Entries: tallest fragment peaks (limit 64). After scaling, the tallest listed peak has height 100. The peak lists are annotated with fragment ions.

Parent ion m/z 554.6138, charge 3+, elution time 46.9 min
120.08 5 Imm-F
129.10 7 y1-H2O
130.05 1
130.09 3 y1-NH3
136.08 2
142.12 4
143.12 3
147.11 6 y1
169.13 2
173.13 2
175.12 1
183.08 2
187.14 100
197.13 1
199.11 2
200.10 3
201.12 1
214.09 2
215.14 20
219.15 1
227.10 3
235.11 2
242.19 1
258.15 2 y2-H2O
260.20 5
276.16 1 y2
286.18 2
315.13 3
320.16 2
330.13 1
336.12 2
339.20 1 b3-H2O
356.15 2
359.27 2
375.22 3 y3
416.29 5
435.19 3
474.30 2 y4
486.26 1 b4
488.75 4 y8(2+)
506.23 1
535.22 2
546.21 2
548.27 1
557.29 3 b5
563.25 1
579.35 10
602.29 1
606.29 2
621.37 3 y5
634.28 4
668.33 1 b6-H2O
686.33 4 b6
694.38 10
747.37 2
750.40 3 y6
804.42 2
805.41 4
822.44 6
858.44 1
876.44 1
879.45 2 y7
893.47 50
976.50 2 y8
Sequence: KVEEAEPEEFVVEK
Assignment confidence: good
Modified residues: none | Molecular formula: C74H116N16O27 | Precursor mass error: -0.0 ppm | Matched intensity: 16% | Cleavages seen: 10 of 13 | Protein: Chromobox protein homolog 3 (CBX3, Q13185) | Taxon: Homo sapiens | Stretches of unproven order: K1-E4
Further peaks fit a co-eluting peptide: TIAQDYGVLK (2+), giving 215.14 b2 | 260.20 y2 | 286.18 b3 | 359.27 y3 | 416.29 y4 | 579.35 y5 | 694.38 y6 | 822.44 y7 | 893.47 y8

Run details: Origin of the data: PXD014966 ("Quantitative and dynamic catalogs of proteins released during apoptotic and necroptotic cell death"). This sample is of Homo sapiens origin. Recorded for this sample: treatment: vehicle (DMSO); time: 7 h; method: label-free. The peptides result from digestion with trypsin. Spectra were acquired by HCD fragmentation.